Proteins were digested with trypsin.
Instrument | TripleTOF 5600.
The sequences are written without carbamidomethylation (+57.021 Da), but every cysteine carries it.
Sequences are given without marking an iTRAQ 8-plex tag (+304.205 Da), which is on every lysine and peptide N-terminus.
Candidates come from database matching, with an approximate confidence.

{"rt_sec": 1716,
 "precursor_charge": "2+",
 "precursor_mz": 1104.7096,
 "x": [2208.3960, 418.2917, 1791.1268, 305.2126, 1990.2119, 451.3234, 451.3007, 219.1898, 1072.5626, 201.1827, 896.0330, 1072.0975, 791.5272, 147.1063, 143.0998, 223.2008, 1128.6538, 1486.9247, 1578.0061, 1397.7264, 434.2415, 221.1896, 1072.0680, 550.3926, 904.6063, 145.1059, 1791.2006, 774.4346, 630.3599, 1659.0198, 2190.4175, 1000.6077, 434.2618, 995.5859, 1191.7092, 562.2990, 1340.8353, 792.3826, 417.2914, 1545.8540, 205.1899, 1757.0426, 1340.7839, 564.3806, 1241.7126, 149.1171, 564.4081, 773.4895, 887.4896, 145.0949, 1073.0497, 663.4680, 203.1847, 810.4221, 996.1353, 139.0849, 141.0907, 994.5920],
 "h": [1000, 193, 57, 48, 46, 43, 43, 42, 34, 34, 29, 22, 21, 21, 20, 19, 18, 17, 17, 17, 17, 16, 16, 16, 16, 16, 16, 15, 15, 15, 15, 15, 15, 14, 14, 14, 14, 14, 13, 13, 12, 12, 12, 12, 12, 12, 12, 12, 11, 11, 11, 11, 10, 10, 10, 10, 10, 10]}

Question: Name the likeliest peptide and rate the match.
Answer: IPDKEILQIVK 0.99

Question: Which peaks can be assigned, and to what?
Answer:
ion	m/z
intact tag	305.21
b1+	418.29
y1+	451.32
y2+	550.39
y3+	663.47
b8++	773.49
y4+	791.53
y5+	904.61
b5+	1191.71
b9+	1659.02
y10+	1791.13
parent+	2208.40

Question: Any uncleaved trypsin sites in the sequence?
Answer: 1, C-terminal to K4.